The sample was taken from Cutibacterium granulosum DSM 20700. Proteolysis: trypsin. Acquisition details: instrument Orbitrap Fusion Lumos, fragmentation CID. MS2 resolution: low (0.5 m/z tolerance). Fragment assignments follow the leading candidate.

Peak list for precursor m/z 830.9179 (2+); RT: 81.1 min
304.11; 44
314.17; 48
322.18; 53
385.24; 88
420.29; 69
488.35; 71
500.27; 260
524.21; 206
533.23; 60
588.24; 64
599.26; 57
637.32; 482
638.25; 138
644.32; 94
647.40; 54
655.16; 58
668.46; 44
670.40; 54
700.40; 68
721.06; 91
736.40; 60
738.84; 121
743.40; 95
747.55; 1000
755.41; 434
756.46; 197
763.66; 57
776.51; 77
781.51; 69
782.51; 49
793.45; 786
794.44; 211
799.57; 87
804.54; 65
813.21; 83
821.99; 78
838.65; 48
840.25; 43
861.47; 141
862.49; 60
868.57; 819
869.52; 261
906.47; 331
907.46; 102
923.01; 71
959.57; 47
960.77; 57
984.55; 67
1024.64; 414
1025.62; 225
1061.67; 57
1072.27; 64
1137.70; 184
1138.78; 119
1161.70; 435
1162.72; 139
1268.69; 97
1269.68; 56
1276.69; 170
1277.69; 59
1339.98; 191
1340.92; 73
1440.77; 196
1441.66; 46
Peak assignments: 322.18 is y3 +TAM; 524.21 is y5 +MA; 637.32 is y6 +L; 736.40 is y7 +V; 793.45 is y8 +G; 906.47 is y9 +I; 1161.70 is y12 +PSA; 1276.69 is y13 +D; 314.17 is b3 +ALE; 385.24 is b4 +A; 500.27 is b5 +D; 755.41 is b8 +PSA; 868.57 is b9 +I; 1024.64 is b11 +GV; 1137.70 is b12 +L; 1268.69 is b13 +M; 1440.77 is b15 +AT; 304.11 is y3-H2O; 959.57 is y10-H2O; 821.99 is prec-H2O++; 638.25 is y6 iso1; 756.46 is b8 iso1; 794.44 is y8 iso1; 869.52 is b9 iso1; 1025.62 is b11 iso1; 1138.78 is b12 iso1; 1162.72 is y12 iso1; 1269.68 is b13 iso1; 1277.69 is y13 iso1; 1441.66 is b15 iso1
Best candidate: ALEADPSAIGVLMATAM
Match probability: 0.99
Modified residues: none | Monoisotopic mass: 1659.8212 Da | Precursor mass error: +0.0 ppm | Explained intensity: 66% | Cleavages seen: 11 of 16 | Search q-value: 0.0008 | Measured neutral mass: 1659.821 Da